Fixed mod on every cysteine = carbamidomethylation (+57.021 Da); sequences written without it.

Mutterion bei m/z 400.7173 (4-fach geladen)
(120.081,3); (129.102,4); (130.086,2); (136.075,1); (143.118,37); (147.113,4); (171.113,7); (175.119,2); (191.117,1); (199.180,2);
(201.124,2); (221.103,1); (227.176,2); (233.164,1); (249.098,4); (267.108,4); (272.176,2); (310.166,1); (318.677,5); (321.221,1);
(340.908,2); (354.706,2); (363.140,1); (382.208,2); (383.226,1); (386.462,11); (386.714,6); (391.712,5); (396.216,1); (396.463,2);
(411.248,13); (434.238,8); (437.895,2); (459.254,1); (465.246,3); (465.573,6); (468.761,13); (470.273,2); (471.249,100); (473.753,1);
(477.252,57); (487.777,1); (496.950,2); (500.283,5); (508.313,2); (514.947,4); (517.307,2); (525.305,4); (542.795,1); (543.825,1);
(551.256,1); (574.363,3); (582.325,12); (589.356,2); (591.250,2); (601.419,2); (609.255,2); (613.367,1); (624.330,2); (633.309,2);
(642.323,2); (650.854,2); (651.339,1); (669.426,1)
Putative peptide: GLEHNLDLLRYEK
Probability correct: 99%
Modifications: none; Molecular formula: C71H114N20O22; Monoisotopic mass: 1598.8417 Da; Matched intensity: 53%; Backbone bonds with an ion: 9 of 12; Measured neutral mass: 1598.840 Da; Residues whose order the peaks leave open: L9-E12
Peak labels:
y1	147.113
y5(2+)	354.706
y6(2+)	411.248
y7(2+)	468.761
y8(2+)	525.305
y9(2+)	582.325
y10(2+)	650.854
y10(3+)	434.238
y11(3+)	477.252
y12(3+)	514.947
y12(4+)	386.462
b2	171.113
b5	551.256
y1-18	129.102
y1-17	130.086
a2	143.118
parent-18(4+)	396.216
parent-17(4+)	396.463
int. LL-28	199.180
int. LL	227.176
int. EH-18	249.098
int. EH	267.108
imm(Y)	136.075
y12(4+) M+1	386.714

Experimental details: Sample conditions: run type: standard. The fragments were produced by HCD. These are synthetic peptides, not a digest.